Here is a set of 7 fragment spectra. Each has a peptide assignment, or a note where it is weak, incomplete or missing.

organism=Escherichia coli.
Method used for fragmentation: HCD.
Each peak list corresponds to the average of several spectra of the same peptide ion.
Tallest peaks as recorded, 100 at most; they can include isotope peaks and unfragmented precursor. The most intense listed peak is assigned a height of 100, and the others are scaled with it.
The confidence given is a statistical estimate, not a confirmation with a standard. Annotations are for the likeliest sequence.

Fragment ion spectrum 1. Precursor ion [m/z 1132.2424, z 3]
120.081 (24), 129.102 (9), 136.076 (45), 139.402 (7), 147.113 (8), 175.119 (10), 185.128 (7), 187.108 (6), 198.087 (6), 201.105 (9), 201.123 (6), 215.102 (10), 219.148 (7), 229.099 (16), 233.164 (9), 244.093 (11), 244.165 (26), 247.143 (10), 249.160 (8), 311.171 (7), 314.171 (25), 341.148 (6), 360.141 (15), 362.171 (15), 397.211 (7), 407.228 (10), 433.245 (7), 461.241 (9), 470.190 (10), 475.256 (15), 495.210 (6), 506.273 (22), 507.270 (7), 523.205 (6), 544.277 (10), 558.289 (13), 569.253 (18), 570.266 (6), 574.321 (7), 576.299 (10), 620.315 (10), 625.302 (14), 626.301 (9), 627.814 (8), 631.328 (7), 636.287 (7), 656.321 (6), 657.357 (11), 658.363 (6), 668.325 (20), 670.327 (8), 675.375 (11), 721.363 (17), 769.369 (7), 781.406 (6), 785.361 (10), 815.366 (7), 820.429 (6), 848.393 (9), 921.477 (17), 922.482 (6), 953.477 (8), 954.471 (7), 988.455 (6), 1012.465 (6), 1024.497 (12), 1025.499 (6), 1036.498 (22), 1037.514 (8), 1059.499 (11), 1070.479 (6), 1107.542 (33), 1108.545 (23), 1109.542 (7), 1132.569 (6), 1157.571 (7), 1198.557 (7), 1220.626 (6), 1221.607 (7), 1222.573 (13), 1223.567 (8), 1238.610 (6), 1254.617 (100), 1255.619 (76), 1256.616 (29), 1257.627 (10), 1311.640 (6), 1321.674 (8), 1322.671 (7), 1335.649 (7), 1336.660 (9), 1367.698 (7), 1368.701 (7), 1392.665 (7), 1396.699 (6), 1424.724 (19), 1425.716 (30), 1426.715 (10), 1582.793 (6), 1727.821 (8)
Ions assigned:
y1: 147.113
y2: 244.165
y3: 407.228
y5: 625.302
y8: 953.477
y10: 1157.571
y11: 1254.617
y11++: 627.814
y12: 1367.698
y14: 1582.793
b2: 215.102
b3: 314.171
b4: 461.241
b5: 574.321
b6: 675.375
y1-H2O: 129.102
y6-NH3: 721.363
y22-H2O++: 1238.610
b6-H2O: 657.357
a2: 187.108
a4: 433.245
int. PEN: 341.148
int. DVF: 362.171
int. PENE: 470.190
int. DVFL: 475.256
int. PENEV: 569.253
int. PENEVV: 668.325
imm F: 120.081
imm Y: 136.076
int. PENEV iso1: 570.266
y5 iso1: 626.301
b6-H2O iso1: 658.363
y8 iso1: 954.471
y11 iso1: 1255.619
y11 iso2: 1256.616
y11 iso3: 1257.627
y12 iso1: 1368.701
Leading candidate: VDVFLTPENEVVIN(deam)EINTLPGFTNISMYPK - 55%; else VDVFLTPEN(deam)EVVINEINTLPGFTNISMYPK - 35%; else VDVFLTPENEVVINEIN(deam)TLPGFTNISMYPK - 5%
The site of the modification is ambiguous.
Protein's organism: Escherichia coli

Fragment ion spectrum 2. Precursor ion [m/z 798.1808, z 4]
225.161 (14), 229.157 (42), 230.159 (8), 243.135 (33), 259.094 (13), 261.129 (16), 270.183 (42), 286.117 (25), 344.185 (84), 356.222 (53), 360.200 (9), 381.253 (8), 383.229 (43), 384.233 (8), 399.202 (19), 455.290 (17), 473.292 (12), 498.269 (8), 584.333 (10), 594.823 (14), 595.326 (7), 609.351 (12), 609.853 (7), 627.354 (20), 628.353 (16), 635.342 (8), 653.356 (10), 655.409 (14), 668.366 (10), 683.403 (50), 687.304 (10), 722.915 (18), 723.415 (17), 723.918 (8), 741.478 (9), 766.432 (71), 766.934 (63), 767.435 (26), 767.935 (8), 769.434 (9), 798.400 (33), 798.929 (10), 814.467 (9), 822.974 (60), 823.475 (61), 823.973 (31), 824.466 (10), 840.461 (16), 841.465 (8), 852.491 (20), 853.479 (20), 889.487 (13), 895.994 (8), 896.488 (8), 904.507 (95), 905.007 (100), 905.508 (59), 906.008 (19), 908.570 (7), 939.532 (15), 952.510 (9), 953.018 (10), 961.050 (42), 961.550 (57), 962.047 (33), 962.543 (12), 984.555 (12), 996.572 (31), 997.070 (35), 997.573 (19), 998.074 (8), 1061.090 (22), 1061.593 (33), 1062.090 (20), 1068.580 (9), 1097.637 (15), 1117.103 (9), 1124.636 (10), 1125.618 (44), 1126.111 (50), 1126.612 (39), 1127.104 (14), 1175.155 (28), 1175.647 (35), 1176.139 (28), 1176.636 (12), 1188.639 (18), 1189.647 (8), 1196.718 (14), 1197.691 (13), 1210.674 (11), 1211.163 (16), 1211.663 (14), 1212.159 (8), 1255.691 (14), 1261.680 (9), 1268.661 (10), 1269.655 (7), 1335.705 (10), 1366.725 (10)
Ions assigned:
y10++: 609.351
y12++: 722.915
y13++: 766.432
y14++: 822.974
y15++: 904.507
y16++: 961.050
y17++: 996.572
y18++: 1061.090
y19++: 1125.618
y20++: 1175.155
y21++: 1210.674
b3: 270.183
y15-NH3++: 895.994
y25-H2O++: 1366.725
y10++ iso1: 609.853
y12++ iso1: 723.415
y12++ iso2: 723.918
y13++ iso1: 766.934
y13++ iso2: 767.435
y13++ iso3: 767.935
y14++ iso1: 823.475
y14++ iso2: 823.973
y14++ iso3: 824.466
y15-NH3++ iso1: 896.488
y15++ iso1: 905.007
y15++ iso2: 905.508
y15++ iso3: 906.008
y16++ iso1: 961.550
y16++ iso2: 962.047
y16++ iso3: 962.543
y17++ iso1: 997.070
y17++ iso2: 997.573
y17++ iso3: 998.074
y18++ iso1: 1061.593
y18++ iso2: 1062.090
y19++ iso1: 1126.111
y19++ iso2: 1126.612
y19++ iso3: 1127.104
y20++ iso1: 1175.647
y20++ iso2: 1176.139
y20++ iso3: 1176.636
y21++ iso1: 1211.163
y21++ iso2: 1211.663
y21++ iso3: 1212.159
Leading candidate: VAVIGGGN(deam)TAVEEALYLSNIASEVHLIHRR - 90%
Elemental formula: C140H229N41O44
Matched intensity: 59%
Protein's organism: Escherichia coli

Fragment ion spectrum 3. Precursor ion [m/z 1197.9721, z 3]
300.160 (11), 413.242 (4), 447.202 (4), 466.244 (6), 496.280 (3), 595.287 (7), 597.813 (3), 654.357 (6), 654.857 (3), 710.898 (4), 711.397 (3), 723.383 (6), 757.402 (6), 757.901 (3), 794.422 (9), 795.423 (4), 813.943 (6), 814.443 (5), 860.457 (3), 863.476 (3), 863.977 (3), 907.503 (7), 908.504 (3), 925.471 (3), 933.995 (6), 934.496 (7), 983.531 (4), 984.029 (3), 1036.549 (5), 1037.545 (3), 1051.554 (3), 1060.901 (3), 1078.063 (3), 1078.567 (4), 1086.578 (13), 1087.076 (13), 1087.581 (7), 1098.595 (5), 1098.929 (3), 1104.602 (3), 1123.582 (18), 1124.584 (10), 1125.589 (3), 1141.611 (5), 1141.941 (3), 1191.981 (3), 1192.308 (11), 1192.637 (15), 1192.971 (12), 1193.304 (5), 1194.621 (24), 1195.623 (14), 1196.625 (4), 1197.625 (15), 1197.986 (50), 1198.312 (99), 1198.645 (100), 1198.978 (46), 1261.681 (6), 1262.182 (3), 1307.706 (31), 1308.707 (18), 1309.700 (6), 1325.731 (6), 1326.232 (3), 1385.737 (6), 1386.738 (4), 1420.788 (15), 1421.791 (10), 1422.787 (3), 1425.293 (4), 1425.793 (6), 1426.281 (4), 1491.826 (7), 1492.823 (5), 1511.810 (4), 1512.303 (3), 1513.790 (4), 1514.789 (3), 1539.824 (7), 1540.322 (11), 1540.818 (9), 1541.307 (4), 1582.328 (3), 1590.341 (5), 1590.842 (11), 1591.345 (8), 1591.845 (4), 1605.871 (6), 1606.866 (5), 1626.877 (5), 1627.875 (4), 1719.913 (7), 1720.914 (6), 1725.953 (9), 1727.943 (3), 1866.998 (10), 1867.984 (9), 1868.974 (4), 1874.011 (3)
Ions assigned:
y3: 466.244
y4: 595.287
y5: 723.383
y6: 794.422
y7: 907.503
y8: 1036.549
y9: 1123.582
y10: 1194.621
y10++: 597.813
y11: 1307.706
y11++: 654.357
y12: 1420.788
y12++: 710.898
y13: 1491.826
y14: 1605.871
y15: 1719.913
y15++: 860.457
y16: 1866.998
y16++: 933.995
y17++: 983.531
y25++: 1425.293
y28++: 1539.824
y29++: 1590.341
b3: 300.160
b4: 413.242
b14: 1385.737
b15: 1513.790
b15++: 757.402
b16: 1626.877
b16++: 813.943
b17: 1725.953
b17++: 863.476
b21++: 1086.578
b5-H2O: 496.280
b10-H2O: 925.471
b21-NH3++: 1078.063
prec-H2O+++: 1191.981
prec-NH3+++: 1192.308
prec+++: 1197.986
int. FNNA: 447.202
y11++ iso1: 654.857
y12++ iso1: 711.397
b15++ iso1: 757.901
y6 iso1: 795.423
b16++ iso1: 814.443
b17++ iso1: 863.977
y7 iso1: 908.504
y16++ iso1: 934.496
y17++ iso1: 984.029
y8 iso1: 1037.545
b21-NH3++ iso1: 1078.567
b21++ iso1: 1087.076
b21++ iso2: 1087.581
y9 iso1: 1124.584
y9 iso2: 1125.589
prec-NH3+++ iso1: 1192.637
prec-NH3+++ iso2: 1192.971
prec-NH3+++ iso3: 1193.304
y10 iso1: 1195.623
y10 iso2: 1196.625
prec+++ iso1: 1198.312
prec+++ iso2: 1198.645
prec+++ iso3: 1198.978
y11 iso1: 1308.707
y11 iso2: 1309.700
b14 iso1: 1386.738
y12 iso1: 1421.791
y12 iso2: 1422.787
y25++ iso1: 1425.793
y25++ iso2: 1426.281
y13 iso1: 1492.823
b15 iso1: 1514.789
y28++ iso1: 1540.322
y28++ iso2: 1540.818
y28++ iso3: 1541.307
y29++ iso1: 1590.842
y29++ iso2: 1591.345
y29++ iso3: 1591.845
y14 iso1: 1606.866
b16 iso1: 1627.875
y15 iso1: 1720.914
y16 iso1: 1867.984
y16 iso2: 1868.974
Leading candidate: VAELTGGDSLKSNIQLVFNNAILASEIAKEYQR - 99%
Elemental formula: C158H259N43O52
Matched intensity: 92%
Protein's organism: Escherichia coli

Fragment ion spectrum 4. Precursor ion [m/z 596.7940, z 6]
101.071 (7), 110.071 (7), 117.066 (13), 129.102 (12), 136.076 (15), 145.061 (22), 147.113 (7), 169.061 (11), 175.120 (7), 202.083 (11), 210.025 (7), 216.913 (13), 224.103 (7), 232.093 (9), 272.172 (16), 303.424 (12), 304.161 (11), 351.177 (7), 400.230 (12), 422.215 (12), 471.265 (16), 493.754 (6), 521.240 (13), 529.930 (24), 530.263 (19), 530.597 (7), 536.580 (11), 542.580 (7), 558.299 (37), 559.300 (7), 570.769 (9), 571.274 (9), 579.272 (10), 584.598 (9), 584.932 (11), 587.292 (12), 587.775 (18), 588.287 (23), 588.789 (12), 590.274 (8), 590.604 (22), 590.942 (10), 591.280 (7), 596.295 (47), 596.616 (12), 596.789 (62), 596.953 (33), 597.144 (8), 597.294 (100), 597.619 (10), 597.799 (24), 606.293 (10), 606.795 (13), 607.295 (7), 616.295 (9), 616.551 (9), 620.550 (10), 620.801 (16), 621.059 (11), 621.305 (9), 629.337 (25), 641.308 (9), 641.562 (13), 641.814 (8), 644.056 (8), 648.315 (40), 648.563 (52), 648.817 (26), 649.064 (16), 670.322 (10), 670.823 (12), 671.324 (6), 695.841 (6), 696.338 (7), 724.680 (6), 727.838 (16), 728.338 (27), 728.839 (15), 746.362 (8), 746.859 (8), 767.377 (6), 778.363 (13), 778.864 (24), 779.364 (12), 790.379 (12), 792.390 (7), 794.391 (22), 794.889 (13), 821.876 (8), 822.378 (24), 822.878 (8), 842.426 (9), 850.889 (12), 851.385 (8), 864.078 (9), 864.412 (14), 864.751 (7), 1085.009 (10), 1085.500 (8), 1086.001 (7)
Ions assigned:
y1: 175.120
y2: 272.172
y3: 400.230
y4: 471.265
y5: 558.299
y6: 629.337
y7: 792.390
y9++: 493.754
b3: 351.177
b4: 422.215
b23+++: 864.078
prec^6: 596.789
imm Q: 101.071
imm H: 110.071
imm Y: 136.076
y5 iso1: 559.300
prec^6 iso1: 596.953
b23+++ iso1: 864.412
b23+++ iso2: 864.751
Leading candidate: VNHAPANAQEHEVARPSPQHQYQPPYASAQPR - 90%
Elemental formula: C155H231N51O48
Matched intensity: 21%

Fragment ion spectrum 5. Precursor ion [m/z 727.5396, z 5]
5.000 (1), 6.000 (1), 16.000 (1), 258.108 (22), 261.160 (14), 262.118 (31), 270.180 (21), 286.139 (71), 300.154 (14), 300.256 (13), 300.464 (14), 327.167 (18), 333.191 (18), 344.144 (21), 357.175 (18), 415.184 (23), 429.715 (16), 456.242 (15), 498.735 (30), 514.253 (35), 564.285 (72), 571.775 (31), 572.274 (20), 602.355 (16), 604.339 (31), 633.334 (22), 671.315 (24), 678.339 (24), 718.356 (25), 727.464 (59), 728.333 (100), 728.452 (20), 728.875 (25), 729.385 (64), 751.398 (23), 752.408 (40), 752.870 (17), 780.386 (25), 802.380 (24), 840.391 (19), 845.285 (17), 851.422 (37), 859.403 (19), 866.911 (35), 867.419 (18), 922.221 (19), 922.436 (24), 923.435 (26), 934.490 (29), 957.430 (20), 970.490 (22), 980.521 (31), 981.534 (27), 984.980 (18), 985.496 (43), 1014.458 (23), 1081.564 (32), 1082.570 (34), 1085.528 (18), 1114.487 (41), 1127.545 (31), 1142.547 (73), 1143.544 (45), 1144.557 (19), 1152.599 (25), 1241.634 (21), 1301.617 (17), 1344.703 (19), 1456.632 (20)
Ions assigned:
y7: 780.386
y8: 851.422
y10: 1085.528
y11: 1142.547
y11++: 571.775
y12: 1241.634
y13++: 678.339
y15++: 802.380
y16++: 866.911
b3: 286.139
b5: 514.253
y17-NH3++: 922.436
int. ADL: 300.154
int. DLD: 344.144
int. ADLD: 415.184
y11++ iso1: 572.274
y16++ iso1: 867.419
y11 iso1: 1143.544
y11 iso2: 1144.557
Leading candidate: VADLDPSFHDLTEADFQETFNVGSFASGKETMK - 90%
Elemental formula: C160H237N39O56S
Matched intensity: 31%
Protein's organism: Escherichia coli

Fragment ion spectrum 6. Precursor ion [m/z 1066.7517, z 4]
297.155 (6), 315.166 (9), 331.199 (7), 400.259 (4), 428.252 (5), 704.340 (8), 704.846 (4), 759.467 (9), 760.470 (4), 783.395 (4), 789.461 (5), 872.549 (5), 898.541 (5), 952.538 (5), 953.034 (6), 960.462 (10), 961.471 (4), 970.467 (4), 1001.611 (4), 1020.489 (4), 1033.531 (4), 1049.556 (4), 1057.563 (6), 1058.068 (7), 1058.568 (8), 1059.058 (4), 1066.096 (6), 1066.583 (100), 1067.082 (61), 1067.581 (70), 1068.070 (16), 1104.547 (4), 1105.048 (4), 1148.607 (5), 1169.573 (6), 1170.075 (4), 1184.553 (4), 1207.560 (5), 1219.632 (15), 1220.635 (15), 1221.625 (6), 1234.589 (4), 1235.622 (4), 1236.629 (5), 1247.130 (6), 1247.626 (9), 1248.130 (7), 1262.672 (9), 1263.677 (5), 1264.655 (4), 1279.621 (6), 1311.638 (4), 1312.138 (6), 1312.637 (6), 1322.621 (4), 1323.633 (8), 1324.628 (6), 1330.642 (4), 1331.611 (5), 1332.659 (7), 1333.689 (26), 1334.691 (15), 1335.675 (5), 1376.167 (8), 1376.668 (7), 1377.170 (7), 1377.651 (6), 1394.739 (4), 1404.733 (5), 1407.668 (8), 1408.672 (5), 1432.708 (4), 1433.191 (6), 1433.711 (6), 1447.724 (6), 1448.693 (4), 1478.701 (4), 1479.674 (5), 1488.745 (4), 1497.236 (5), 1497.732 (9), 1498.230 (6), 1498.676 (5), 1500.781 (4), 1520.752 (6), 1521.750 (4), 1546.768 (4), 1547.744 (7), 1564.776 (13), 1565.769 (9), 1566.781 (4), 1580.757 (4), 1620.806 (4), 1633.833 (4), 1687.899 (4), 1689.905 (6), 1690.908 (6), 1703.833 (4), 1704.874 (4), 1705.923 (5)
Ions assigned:
y3: 331.199
y19++: 1104.547
y22++: 1247.130
y23++: 1311.638
y24++: 1376.167
y25++: 1432.708
y26++: 1497.236
y27++: 1546.768
y26-NH3++: 1488.745
y19++ iso1: 1105.048
y22++ iso1: 1247.626
y22++ iso2: 1248.130
y23++ iso1: 1312.138
y23++ iso2: 1312.637
y24++ iso1: 1376.668
y24++ iso2: 1377.170
y24++ iso3: 1377.651
y25++ iso1: 1433.191
y25++ iso2: 1433.711
y26++ iso1: 1497.732
y26++ iso2: 1498.230
Leading candidate: VTN(deam)LTDYGC(cam)FVEIEEGVEGLVHVSEM(ox)DWTNKNIHPSK - 90%
Elemental formula: C186H283N47O64S2
Matched intensity: 15%
Protein's organism: Escherichia coli

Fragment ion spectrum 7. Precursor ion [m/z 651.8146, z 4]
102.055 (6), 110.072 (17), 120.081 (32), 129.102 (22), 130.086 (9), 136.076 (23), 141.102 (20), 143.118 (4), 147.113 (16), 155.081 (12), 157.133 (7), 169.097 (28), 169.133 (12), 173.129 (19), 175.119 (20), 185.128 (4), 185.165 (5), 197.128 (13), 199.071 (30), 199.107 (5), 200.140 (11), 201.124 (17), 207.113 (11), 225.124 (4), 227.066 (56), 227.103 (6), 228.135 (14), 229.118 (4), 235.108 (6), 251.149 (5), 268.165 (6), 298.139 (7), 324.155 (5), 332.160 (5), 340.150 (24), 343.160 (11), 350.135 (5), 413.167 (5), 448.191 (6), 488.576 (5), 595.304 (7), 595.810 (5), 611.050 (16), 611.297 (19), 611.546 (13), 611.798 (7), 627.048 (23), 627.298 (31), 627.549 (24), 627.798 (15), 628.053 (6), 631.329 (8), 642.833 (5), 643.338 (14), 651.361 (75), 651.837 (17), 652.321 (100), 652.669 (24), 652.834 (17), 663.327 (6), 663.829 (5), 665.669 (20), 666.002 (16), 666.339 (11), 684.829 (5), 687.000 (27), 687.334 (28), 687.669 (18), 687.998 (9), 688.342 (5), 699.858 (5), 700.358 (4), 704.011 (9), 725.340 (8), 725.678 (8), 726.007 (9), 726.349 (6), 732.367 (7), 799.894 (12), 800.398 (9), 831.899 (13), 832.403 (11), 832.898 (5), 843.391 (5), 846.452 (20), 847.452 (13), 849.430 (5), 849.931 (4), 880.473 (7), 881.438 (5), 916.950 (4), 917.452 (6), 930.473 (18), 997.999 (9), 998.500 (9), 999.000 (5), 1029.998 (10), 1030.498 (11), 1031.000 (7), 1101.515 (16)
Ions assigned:
y1: 175.119
y11++: 663.327
y14++: 831.899
y15++: 881.438
y16++: 916.950
y18++: 1029.998
y18+++: 687.000
y19+++: 725.340
y22++++: 627.048
b2: 197.128
b3: 268.165
b8: 843.391
b14++: 732.367
y11-CH4SO++: 631.329
y14-CH4SO++: 799.894
y15-CH4SO++: 849.430
y18-CH4SO++: 997.999
a2: 169.133
imm E: 102.055
imm H: 110.072
imm Y: 136.076
y22++++ iso1: 627.298
y22++++ iso2: 627.549
y22++++ iso3: 627.798
y11++ iso1: 663.829
y18+++ iso1: 687.334
y18+++ iso2: 687.669
y18+++ iso3: 687.998
y19+++ iso1: 725.678
y19+++ iso2: 726.007
y19+++ iso3: 726.349
y14-CH4SO++ iso1: 800.398
y14++ iso1: 832.403
y14++ iso2: 832.898
y15-CH4SO++ iso1: 849.931
y16++ iso1: 917.452
y18-CH4SO++ iso1: 998.500
y18-CH4SO++ iso2: 999.000
y18++ iso1: 1030.498
y18++ iso2: 1031.000
Leading candidate: VPAYDPEAVAEHAIGM(ox)M(ox)MTLNRR - 35%; else VPAYDPEAVAEHAIGM(ox)MM(ox)TLNRR - 35%; else VPAYDPEAVAEHAIGMM(ox)M(ox)TLNRR - 30%
The site of the modification is ambiguous.
Protein's organism: Escherichia coli